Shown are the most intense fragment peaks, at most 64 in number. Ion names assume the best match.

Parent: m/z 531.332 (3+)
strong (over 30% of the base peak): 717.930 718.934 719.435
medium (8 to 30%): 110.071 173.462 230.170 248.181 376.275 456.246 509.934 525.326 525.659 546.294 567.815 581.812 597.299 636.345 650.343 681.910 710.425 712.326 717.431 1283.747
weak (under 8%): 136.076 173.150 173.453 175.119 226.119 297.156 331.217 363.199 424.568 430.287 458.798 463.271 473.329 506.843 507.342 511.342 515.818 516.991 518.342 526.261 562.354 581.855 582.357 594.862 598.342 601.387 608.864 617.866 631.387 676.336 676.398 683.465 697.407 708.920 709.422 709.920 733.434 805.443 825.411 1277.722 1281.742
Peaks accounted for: 230.170 (whole tag), 331.217 (b_1), 376.275 (y_1), 430.287 (b_2), 458.798 (b_4(2+)), 515.818 (b_5(2+)), 525.326 (precursor-H2O(3+)), 525.659 (precursor-NH3(3+)), 562.354 (y_2), 581.855 (y_5(2+)), 582.357 (y_5(2+)+i), 608.864 (b_6(2+)), 631.387 (y_6(2+)), 676.398 (y_3), 805.443 (y_4)
Rank 1: [TMT6plex]-TVK[TMT6plex]ENWK[TMT6plex] (high, 90%)
Modifications: a TMT 6/10/11-plex tag on the N-terminus, a TMT 6/10/11-plex tag on K3 and a TMT 6/10/11-plex tag on K7
Share of listed intensity explained: 15%
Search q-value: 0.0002
Protein: Transcription factor A, mitochondrial (TFAM, Q00059)
Organism: Homo sapiens

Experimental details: The sample was prepared from Homo sapiens. Sperm proteins digested with trypsin; label-free LC-MS/MS proteomics and analysis of lysine modifications (trimethyl, butyryl, propionyl, malonyl). Sample details: material: sperm from semen; clinical group: normal. Digest: trypsin. The mass spectrometer used was Orbitrap Fusion, with HCD as the fragmentation method.